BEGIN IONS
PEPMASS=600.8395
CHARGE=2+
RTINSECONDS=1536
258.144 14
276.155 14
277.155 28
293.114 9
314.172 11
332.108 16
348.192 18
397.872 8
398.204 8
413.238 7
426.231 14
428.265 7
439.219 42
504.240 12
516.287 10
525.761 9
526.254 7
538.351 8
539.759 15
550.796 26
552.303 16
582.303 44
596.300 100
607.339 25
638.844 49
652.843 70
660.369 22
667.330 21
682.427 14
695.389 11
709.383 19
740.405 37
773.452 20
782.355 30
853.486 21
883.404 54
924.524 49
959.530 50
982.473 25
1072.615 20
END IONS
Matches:
1. LYAISDLHLR	probable
Mods: none; Elemental formula: C55H89N15O15; Monoisotopic mass: 1199.6663 Da; Matched intensity: 16%; Order taken from the database: L1-Y2, S5-D6, L7-R10
Ion assignments: 538.351 y4, 740.405 y6, 853.486 y7, 924.524 y8, 277.155 b2, 348.192 b3
Apparently also in the isolation window: IAEVLRPHDC[+57.0215]LIVTDDIYEK/4 at m/z 600.56, with 276.155 y2, 314.172 b3, 413.238 b4, 439.219 y3, 552.303 y4, 667.330 y5, 682.427 b6, 782.355 y6, 883.404 y7, 982.473 y8

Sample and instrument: The sample analysed here came from Myxococcus xanthus DK 1622. The study asks how the phosphorylated single-domain response regulator EpsW activates exopolysaccharide biosynthesis in Myxococcus xanthus. It compares whole-cell proteomes of an epsW deletion mutant and wild type, and uses MiniTurbo proximity labelling (mTurbo-EpsW versus an sfGFP-mTurbo control) in wild type, difE and difD difG mutant backgrounds to find EpsW interaction partners. Enzyme: trypsin. Measured on Orbitrap Exploris 480 (HCD).